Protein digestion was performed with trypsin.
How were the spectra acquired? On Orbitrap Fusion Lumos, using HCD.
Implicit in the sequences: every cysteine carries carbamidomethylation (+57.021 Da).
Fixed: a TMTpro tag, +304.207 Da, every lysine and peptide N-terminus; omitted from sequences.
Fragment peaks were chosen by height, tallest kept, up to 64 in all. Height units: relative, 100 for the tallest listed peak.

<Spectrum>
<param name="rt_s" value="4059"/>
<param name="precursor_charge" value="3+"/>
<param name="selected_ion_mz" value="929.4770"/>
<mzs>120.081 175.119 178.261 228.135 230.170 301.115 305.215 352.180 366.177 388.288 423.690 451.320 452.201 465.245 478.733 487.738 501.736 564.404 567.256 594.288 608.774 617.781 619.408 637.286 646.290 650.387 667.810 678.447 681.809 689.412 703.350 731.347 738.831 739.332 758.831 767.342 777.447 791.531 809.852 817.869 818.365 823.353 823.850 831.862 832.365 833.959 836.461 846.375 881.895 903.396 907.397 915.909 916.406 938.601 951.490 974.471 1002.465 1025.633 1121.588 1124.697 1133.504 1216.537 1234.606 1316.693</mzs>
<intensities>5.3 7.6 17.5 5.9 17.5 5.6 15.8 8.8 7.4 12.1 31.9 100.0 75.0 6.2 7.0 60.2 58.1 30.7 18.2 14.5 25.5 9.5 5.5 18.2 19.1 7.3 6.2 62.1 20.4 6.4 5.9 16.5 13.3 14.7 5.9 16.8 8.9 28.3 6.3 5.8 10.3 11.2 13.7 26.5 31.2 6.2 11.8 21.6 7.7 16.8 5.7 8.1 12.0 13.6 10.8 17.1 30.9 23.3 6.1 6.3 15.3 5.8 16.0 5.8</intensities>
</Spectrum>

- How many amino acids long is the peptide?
  Length: 20 residues.

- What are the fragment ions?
  120.08 -> immonium F | 228.14 -> int. IN | 301.12 -> int. NGE | 305.22 -> intact tag | 366.18 -> b(3)^2 | 423.69 -> b(4)^2 | 451.32 -> y(1) | 452.20 -> b(5)^2 | 465.25 -> b(1) | 501.74 -> b(6)^2 | 564.40 -> y(2) | 567.26 -> b(7)^2 | 594.29 -> b(2) | 608.77 -> b(8)-H2O^2 | 617.78 -> b(8)^2 | 637.29 -> b(9)-H2O^2 | 646.29 -> b(9)^2 | 678.45 -> y(3) | 681.81 -> b(10)^2 | 703.35 -> a(3) | 731.35 -> b(3) | 738.83 -> b(11)^2 | 739.33 -> b(11)^2+i | 758.83 -> b(12)-NH3^2 | 767.34 -> b(12)^2 | 791.53 -> y(4) | 823.35 -> b(13)-NH3^2 | 823.85 -> b(13)-NH3^2+i | 831.86 -> b(13)^2 | 832.37 -> b(13)^2+i | 846.38 -> b(4) | 903.40 -> b(5) | 915.91 -> b(15)-H2O^2 | 916.41 -> b(15)-NH3^2 | 938.60 -> y(5) | 974.47 -> a(6) | 1002.47 -> b(6) | 1025.63 -> y(6) | 1124.70 -> y(7) | 1133.50 -> b(7) | 1216.54 -> b(8)-H2O

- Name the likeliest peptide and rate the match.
  CEHDGVMTGANGEVSFINIK
Certainty: 0.99
Other candidates: none

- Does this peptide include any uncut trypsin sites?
  Missed cleavages: none.

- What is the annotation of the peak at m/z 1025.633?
  The ion y(6) accounts for m/z 1025.633: the last 6 residues (SFINIK), charge 1+.

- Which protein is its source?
  Eukaryotic translation initiation factor 3 subunit D (Eif3d, O70194), residues 375 to 394.